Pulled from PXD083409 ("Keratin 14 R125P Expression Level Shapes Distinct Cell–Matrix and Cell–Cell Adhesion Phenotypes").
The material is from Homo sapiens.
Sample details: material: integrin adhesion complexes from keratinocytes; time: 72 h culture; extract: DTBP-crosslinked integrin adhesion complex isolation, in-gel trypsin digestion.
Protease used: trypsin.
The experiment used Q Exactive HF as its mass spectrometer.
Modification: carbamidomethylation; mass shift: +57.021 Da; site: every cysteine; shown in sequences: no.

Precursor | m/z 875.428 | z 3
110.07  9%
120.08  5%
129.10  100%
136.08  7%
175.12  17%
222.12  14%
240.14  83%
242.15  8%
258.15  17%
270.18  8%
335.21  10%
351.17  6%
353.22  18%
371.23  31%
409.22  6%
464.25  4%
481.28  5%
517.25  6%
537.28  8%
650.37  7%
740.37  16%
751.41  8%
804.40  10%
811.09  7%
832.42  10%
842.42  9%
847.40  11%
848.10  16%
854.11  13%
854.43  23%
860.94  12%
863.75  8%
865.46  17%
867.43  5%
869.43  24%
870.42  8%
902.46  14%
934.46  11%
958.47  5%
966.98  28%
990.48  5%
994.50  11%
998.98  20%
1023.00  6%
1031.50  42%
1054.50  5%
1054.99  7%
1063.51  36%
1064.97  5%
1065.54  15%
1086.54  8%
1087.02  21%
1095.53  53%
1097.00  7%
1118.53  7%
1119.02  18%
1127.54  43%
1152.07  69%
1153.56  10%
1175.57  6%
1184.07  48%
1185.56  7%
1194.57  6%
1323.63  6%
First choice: EKLQEEM(+15.99)LQREEAENTLQSFR
Estimated probability: 99%
Elemental formula: C109H178N32O41S
Matched intensity: 69%
Source protein: Vimentin (VIM, P08670)
Observed mass: 2623.262 Da
Order not shown by the fragments: S19-F20
Peak assignments: 240.14 = b2-H2O | 1152.07 = y19-CH4SO^2+ | 1095.53 = y18-CH4SO^2+ | 1184.07 = y19^2+ | 1127.54 = y18^2+ | 1031.50 = y17-CH4SO^2+ | 1063.51 = y17^2+ | 371.23 = b3 | 966.98 = y16-CH4SO^2+ | 869.43 = precursor-H2O^3+ | 998.98 = y16^2+ | 1119.02 = y18-NH3^2+ | 353.22 = b3-H2O | 258.15 = b2 | 175.12 = y1 | 865.46 = y7 | 740.37 = y12^2+ | 1065.54 = y9 | 902.46 = y15-CH4SO^2+ | 860.94 = y14^2+ | 994.50 = y8 | 934.46 = y15^2+ | 804.40 = y13^2+ | 832.42 = y20^3+ | 242.15 = LQ internal | 537.28 = y4 | 751.41 = y6 | 1118.53 = y18-H2O^2+ | 650.37 = y5 | 1054.99 = y17-NH3^2+ | 1194.57 = y10 | 1175.57 = y19-NH3^2+ | 409.22 = y3 | 1323.63 = y11 | 481.28 = b4-H2O | 990.48 = y16-NH3^2+ | 120.08 = Imm-F | 1054.50 = y17-H2O^2+